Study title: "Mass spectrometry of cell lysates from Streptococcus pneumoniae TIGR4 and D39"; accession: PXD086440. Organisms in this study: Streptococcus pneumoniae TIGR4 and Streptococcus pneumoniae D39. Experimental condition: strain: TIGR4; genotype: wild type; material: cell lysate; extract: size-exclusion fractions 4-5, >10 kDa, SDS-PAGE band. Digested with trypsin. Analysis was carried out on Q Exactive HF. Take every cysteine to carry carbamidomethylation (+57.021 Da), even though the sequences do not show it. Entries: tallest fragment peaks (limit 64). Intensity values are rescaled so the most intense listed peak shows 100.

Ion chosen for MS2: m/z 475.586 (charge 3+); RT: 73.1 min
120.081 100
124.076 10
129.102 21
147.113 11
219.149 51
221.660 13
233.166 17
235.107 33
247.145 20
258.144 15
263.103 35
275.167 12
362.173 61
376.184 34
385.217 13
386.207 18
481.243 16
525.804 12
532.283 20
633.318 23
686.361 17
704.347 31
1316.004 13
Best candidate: FVDFLVATEQQK (99%)
Modifications: none
Formula: C66H101N15O20
Theoretical neutral mass: 1423.7347 Da
Backbone bonds with an ion: 7 of 11
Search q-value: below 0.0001
Protein match: Maltooligosaccharide ABC transporter solute-binding lipoprotein (malX, P59213)
Observed mass: 1423.736 Da
Fragment assignments:
147.113,y1
275.167,y2
532.283,y4
633.318,y5
704.347,y6
247.145,b2
362.173,b3
129.102,y1-H2O
258.144,y2-NH3
385.217,y3-H2O
386.207,y3-NH3
219.149,a2
235.107,int DF-CO
263.103,int DF
120.081,Imm-F